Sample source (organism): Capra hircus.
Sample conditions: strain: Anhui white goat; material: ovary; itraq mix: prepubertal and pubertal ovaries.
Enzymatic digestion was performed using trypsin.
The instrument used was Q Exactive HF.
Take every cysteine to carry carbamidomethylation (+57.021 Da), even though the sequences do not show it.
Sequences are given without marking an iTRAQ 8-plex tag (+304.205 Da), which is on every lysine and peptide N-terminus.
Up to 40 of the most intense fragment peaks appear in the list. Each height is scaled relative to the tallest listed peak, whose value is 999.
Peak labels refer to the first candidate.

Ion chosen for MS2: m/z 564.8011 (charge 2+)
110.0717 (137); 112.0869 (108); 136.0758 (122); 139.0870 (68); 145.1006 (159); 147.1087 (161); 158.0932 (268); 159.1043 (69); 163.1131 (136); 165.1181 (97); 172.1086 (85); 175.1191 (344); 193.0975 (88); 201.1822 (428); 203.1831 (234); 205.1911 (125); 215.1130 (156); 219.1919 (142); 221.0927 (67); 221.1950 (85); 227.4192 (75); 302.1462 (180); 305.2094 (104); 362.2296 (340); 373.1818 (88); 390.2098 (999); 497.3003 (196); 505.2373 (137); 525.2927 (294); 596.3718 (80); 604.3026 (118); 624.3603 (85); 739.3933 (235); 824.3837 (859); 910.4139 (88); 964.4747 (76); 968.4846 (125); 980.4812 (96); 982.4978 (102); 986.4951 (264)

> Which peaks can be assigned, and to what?
y1 +R (175.1191); y4 +ASG (390.2098); y5 +D (505.2373); y6 +V (604.3026); b1 +G (362.2296); b2 +Y (525.2927); b3 +V (624.3603); b4 +D (739.3933); y1-17 (158.0932); y2-17 (215.1130); y3-17 (302.1462); y4-17 (373.1818); a2 (497.3003); a3 (596.3718); immonium R-17 (112.0869); immonium Y (136.0758); tag ion (305.2094)

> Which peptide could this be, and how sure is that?
GYVDASGR
Estimated confidence: 0.99
Alternatives: nothing close

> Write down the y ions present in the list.
y1, y4, y5 and y6.

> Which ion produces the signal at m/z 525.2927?
The annotation at m/z 525.2927 is b2, which stands for the first 2 residues (GY), charge 1+.